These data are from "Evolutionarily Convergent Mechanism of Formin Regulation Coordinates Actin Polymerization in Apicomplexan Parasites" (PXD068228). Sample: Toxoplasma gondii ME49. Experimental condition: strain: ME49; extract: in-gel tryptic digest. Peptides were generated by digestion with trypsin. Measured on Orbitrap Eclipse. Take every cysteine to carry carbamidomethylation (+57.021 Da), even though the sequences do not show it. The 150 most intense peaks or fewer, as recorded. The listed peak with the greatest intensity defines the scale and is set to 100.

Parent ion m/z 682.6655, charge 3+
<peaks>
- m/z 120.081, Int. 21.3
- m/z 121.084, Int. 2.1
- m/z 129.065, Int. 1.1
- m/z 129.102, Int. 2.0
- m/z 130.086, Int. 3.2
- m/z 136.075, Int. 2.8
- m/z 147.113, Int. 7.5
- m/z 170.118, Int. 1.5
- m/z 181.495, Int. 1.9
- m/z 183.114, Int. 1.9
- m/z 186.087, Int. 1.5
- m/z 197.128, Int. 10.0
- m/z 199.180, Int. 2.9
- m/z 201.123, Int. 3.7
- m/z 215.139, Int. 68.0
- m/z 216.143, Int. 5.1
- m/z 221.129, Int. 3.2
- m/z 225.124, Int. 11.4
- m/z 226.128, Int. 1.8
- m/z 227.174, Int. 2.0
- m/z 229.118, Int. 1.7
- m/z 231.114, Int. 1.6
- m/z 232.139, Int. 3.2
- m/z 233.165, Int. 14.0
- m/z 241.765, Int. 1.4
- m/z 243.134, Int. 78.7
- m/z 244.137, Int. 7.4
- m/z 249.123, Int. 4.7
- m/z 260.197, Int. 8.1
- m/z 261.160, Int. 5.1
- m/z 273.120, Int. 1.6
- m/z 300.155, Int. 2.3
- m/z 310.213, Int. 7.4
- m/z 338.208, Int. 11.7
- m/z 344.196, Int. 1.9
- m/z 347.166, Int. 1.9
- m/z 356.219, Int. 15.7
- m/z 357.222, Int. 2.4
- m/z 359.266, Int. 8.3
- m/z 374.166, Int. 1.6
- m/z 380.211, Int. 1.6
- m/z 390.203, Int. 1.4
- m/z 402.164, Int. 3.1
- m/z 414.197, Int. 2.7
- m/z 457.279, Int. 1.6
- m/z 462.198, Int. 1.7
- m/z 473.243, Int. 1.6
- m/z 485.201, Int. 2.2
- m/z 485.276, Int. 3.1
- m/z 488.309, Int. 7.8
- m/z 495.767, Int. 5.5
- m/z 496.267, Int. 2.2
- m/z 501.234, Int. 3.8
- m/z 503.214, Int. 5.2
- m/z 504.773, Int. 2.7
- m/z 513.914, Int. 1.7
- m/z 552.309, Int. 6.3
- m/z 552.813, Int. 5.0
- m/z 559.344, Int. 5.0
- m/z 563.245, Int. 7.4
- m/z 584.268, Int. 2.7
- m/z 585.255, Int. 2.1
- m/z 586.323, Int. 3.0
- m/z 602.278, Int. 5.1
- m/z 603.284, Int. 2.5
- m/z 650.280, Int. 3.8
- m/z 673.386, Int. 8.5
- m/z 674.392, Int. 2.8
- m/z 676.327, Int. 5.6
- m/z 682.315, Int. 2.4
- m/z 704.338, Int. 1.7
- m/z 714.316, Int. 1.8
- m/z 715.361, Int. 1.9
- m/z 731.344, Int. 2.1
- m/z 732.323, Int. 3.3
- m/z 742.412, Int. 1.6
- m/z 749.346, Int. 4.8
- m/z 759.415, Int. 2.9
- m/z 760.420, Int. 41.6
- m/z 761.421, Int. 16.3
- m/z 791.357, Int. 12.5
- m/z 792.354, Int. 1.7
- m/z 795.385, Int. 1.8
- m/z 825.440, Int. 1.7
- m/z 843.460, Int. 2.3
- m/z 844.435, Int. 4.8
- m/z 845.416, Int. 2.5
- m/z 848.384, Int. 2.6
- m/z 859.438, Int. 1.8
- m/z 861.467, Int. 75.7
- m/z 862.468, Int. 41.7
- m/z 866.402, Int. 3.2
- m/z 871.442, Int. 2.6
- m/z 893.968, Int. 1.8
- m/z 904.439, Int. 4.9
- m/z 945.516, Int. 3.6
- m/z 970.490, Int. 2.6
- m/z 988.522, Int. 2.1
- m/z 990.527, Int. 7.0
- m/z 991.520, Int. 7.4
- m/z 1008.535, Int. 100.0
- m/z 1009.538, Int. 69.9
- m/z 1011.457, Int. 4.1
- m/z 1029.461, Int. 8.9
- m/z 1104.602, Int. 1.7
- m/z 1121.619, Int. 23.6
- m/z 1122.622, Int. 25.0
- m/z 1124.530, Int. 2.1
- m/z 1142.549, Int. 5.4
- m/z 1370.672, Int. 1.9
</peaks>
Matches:
1. EVNAVHSEYIIDLTDDGR - 0.90
Chemical formula: C87H136N24O33
Calculated monoisotopic mass: 2044.9702 Da
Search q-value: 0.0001
From protein: Rhoptry metalloprotease toxolysin TLN1 (TLN1, S8G9G0)
Residues: 200-217
Protein's organism: Toxoplasma gondii
Neutral mass: 2044.975 Da
Order taken from the database: E1-V2, N3-A4, V5-E8, G17-R18
Fragment ions:
* 136.075 = immonium Y
* 201.123 = a2
* 229.118 = b2
* 232.139 = y2
* 273.120 = y5-H2O++
* 347.166 = y3
* 414.197 = b4
* 462.198 = y4
* 563.245 = y5
* 676.327 = y6
* 791.357 = y7
* 792.354 = y7 M+1
* 848.384 = b8-H2O
* 866.402 = b8
* 904.439 = y8
* 1011.457 = b9-H2O
* 1029.461 = b9
* 1124.530 = b10-H2O
* 1142.549 = b10
* 1370.672 = b12
Looks chimeric with: ELIFTSNAEVIK [z=2] - y1 147.113, b2 243.134, y2 260.197, b3 356.219, y3 359.266, y4 488.309, y5 559.344, y6 673.386, y7 760.420, y8 861.467, y9 1008.535, y10 1121.619